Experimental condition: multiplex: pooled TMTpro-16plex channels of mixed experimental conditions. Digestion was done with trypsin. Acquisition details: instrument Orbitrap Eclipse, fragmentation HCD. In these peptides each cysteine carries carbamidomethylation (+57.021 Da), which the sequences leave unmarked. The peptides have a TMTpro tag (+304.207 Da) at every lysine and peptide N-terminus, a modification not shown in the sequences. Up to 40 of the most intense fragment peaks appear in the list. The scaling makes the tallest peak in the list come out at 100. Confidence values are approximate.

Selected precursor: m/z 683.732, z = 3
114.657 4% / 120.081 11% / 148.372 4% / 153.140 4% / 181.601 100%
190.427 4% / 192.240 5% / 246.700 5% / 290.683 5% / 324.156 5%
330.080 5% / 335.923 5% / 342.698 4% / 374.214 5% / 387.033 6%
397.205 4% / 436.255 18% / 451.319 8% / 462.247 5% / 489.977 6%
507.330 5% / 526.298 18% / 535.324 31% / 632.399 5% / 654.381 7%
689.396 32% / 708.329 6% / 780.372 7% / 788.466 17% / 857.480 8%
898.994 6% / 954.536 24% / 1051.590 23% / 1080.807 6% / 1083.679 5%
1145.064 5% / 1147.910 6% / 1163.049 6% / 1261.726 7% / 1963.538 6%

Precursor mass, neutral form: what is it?
2048.174 Da, where the mass equals 3 times (m/z − 1.00728).

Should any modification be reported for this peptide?
No modifications to list.

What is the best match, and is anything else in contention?
MVPGVPLPPEIQLAQR (prob. 0.99)

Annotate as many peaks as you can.
- int(PPE), 324.156
- y3, 374.214
- b1, 436.255
- a2, 507.330
- y9(2+), 526.298
- b2, 535.324
- b4, 689.396
- b5, 788.466
- y7, 857.480
- y8, 954.536
- y9, 1051.590
- y11, 1261.726

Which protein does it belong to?
Ribosomal RNA processing protein 1 homolog A (Rrp1, P56183), residues 1 to 16.

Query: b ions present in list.
b1, b2, b4 and b5.

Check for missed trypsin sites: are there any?
Count: 0.